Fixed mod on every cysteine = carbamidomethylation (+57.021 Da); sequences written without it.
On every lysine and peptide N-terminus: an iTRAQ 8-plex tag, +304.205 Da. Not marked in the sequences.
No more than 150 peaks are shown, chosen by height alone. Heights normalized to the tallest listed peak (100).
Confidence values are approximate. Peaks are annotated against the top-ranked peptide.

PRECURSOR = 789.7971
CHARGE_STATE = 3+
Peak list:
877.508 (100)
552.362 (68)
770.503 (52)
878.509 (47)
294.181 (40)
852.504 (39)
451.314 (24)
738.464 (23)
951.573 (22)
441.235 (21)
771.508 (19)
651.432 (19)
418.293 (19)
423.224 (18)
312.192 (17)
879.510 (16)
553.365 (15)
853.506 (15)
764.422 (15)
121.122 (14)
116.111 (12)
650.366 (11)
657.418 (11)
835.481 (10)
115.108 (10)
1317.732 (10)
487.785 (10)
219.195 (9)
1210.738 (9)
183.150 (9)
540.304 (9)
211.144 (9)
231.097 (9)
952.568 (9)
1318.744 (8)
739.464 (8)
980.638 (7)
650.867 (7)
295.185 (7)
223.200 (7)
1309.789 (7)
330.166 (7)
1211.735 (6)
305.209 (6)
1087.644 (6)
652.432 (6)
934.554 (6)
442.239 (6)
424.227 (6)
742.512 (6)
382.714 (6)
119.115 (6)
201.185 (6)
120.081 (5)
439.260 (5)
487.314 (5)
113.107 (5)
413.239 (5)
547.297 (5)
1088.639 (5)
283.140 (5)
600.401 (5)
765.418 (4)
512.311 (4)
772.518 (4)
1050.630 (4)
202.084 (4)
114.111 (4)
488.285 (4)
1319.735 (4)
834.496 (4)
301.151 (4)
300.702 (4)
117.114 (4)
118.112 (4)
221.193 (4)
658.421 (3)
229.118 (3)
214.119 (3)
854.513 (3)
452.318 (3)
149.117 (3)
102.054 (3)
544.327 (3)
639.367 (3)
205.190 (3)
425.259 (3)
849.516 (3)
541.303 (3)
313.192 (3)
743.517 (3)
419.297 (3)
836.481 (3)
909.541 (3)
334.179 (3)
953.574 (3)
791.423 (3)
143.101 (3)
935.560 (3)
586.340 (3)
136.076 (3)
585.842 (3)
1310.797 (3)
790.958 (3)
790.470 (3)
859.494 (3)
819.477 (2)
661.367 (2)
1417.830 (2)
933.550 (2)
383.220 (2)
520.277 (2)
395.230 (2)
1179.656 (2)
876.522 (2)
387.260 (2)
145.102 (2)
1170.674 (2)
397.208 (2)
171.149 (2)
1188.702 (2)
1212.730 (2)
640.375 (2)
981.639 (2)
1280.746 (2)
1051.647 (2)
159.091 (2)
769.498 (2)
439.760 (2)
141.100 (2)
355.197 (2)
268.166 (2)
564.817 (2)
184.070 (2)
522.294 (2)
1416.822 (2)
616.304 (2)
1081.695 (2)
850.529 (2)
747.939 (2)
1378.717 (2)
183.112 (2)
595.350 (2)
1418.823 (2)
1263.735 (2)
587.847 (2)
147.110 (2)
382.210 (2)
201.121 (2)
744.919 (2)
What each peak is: no assignments
Ranking: no peptide assigned

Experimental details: Sample: Phaeodactylum tricornutum. Conditions of this sample: material: cells. Enzymatic digestion was performed using trypsin. Spectrometer: LTQ Orbitrap Velos.